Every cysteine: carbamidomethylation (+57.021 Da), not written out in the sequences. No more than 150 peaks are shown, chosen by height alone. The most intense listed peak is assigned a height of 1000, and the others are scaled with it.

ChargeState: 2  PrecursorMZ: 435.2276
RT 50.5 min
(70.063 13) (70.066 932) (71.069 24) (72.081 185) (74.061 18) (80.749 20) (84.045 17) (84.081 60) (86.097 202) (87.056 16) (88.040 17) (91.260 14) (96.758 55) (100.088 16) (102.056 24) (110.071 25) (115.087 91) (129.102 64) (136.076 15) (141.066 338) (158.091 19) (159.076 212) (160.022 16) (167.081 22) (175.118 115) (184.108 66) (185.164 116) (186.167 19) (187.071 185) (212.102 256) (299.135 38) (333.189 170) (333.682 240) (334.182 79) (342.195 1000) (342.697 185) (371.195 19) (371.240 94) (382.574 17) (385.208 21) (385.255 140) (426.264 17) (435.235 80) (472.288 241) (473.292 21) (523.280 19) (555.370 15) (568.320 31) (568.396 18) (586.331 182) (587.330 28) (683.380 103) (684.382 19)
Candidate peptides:
1. ADPNSPIR (prob. 0.99)
Mods: none | Molecular formula: C36H60N12O13 | Mass error: +0.4 ppm | Cleavages seen: 5 of 7 | Protein match: Death domain-containing protein (TRIADDRAFT_24276, B3RVS2) | Position in protein: 271-278 | Observed mass: 868.441 Da
Fragment ions:
ion	m/z
immonium P	70.066
immonium P iso1	71.069
immonium L/I	86.097
immonium N	87.056
immonium D	88.040
y1-NH3	158.091
a2	159.076
y1	175.118
int. PN-CO	184.108
b2	187.071
int. PN	212.102
int. PNS	299.135
y6-H2O++	333.189
y6-NH3++	333.682
y6-NH3++ iso1	334.182
y6++	342.195
y6++ iso1	342.697
y3	385.255
y4	472.288
y4 iso1	473.292
y5-H2O	568.320
y5	586.331
y5 iso1	587.330
y6	683.380
y6 iso1	684.382

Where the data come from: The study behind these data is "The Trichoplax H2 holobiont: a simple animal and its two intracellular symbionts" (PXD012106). Species sampled: Trichoplax sp. H2. Sample conditions: material: whole animals. Protein digestion was performed with trypsin. For these measurements the instrument was Q Exactive and fragmentation was done by HCD.